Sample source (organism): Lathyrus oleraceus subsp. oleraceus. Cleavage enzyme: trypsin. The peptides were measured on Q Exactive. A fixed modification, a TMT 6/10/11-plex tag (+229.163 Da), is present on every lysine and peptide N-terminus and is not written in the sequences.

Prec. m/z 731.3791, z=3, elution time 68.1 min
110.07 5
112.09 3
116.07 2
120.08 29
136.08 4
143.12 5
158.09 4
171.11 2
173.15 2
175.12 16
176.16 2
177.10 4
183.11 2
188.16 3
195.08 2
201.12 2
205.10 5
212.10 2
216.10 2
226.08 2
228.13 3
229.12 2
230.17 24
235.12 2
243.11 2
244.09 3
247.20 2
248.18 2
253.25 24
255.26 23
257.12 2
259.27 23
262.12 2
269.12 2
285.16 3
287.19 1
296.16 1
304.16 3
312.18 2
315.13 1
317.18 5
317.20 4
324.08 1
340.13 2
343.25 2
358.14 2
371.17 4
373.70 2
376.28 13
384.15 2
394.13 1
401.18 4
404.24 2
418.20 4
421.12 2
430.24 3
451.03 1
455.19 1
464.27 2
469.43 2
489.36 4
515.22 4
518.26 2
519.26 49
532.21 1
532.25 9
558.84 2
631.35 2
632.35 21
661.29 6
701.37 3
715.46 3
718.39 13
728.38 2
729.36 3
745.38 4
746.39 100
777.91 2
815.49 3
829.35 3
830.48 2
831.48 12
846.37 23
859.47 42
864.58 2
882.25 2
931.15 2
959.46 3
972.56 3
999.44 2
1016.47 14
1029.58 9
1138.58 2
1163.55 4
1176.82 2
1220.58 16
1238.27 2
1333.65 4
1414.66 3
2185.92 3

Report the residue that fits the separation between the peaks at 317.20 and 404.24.
Spacing 87.04 -> serine (S), residue mass 87.03.

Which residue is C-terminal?
Arginine, symbol R.

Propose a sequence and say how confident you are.
1. SSDLNLIGFGINAENNER (99%)

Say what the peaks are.
120.08 Imm-F; 143.12 internal IG-CO; 158.09 y1-NH3; 171.11 internal IG; 175.12 y1; 177.10 internal GF-CO; 201.12 internal DL-CO; 205.10 internal GF; 216.10 internal EN-CO; 226.08 internal EN-H2O; 228.13 internal LN; 229.12 internal DL; 230.17 cleaved tag; 244.09 internal EN; 262.12 internal GFG; 285.16 internal GIN; 304.16 y2; 315.13 internal NAE; 317.20 b1; 340.13 internal ENN-H2O; 358.14 internal ENN; 401.18 y3-NH3; 404.24 b2; 418.20 y3; 515.22 y4-NH3; 519.26 b3; 532.25 y4; 632.35 b4; 661.29 y5; 718.39 a5; 728.38 b5-H2O; 729.36 b5-NH3; 746.39 b5; 829.35 y7-NH3; 831.48 a6; 846.37 y7; 859.47 b6; 959.46 y8; 972.56 b7; 999.44 y9-NH3; 1016.47 y9; 1029.58 b8; 1163.55 y10; 1220.58 y11; 1333.65 y12